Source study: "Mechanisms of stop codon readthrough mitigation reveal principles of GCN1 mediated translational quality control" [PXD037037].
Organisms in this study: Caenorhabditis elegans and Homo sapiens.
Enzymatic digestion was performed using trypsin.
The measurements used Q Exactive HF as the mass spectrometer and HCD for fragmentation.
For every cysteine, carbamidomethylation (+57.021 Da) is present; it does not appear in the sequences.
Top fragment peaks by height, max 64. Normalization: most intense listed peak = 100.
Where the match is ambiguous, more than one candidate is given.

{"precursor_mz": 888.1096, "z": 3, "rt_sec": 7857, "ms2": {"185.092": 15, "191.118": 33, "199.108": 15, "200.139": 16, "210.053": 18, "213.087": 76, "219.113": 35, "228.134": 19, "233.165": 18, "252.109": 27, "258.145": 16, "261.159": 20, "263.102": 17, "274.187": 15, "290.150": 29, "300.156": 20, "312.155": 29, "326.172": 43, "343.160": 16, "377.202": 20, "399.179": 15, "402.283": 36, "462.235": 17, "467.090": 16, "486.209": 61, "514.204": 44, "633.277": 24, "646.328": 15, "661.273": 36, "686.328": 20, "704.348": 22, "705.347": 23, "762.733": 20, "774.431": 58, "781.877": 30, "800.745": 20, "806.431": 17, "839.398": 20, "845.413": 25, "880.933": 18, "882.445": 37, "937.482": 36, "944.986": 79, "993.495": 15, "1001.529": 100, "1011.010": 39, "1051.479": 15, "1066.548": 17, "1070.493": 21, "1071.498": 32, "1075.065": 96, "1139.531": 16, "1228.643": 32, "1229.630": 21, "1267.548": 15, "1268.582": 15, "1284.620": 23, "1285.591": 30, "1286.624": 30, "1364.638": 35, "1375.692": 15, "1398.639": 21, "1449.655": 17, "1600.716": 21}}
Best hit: FDNHFINYLNRPEIDGWEVRK
Confidence in the match: fairly high, 90%
Chemical formula: C122H176N34O34; Calculated mass: 2661.3088 Da; Precursor error: -0.7 ppm; Explained intensity: 40%; Bond coverage: 9 of 20; Source protein: Cytochrome c oxidase subunit 5A, mitochondrial (cox-5A, P55954); Location: 44-64; Taxon: Caenorhabditis elegans; Measured neutral mass: 2661.307 Da
Marked peaks: b2 at 263.102, int NHF at 399.179, y3 at 402.283, a4 at 486.209, b4 at 514.204, a5 at 633.277, b5 at 661.273, y18 3+ at 762.733, y6 at 774.431, y19 3+ at 800.745, y13 2+ at 806.431, parent-NH3 3+ at 882.445, y15 2+ at 944.986, y16 2+ at 1001.529, b8 at 1051.479, y17-NH3 2+ at 1066.548, y17 2+ at 1075.065, y10 at 1228.643